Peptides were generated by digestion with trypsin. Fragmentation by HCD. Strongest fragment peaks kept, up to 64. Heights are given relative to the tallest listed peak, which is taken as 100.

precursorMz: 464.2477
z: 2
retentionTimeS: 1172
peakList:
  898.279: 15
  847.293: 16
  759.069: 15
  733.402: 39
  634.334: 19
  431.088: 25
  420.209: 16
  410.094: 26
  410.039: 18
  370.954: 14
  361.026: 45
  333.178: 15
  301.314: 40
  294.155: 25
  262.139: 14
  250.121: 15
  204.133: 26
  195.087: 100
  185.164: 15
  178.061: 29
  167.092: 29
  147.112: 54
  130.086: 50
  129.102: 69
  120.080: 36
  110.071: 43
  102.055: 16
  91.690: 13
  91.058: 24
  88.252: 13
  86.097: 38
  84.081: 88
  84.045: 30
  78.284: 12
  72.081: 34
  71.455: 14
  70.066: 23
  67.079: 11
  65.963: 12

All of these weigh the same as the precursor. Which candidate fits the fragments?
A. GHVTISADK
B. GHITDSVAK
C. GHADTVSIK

It is A, GHVTISADK. Looking at matched b and y ions, we get 8 for A, 3 for B and 3 for C.

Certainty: high, 99%
Interpreted peaks: [(147.112, "y_1 +K"), (262.139, "y_2 +D"), (333.178, "y_3 +A"), (420.209, "y_4 +S"), (634.334, "y_6 +TI"), (733.402, "y_7 +V"), (195.087, "b_2 +GH"), (294.155, "b_3 +V"), (129.102, "y_1-H2O"), (130.086, "y_1-NH3"), (167.092, "a_2"), (72.081, "immonium V"), (84.081, "immonium K-NH3"), (86.097, "immonium L/I"), (110.071, "immonium H")]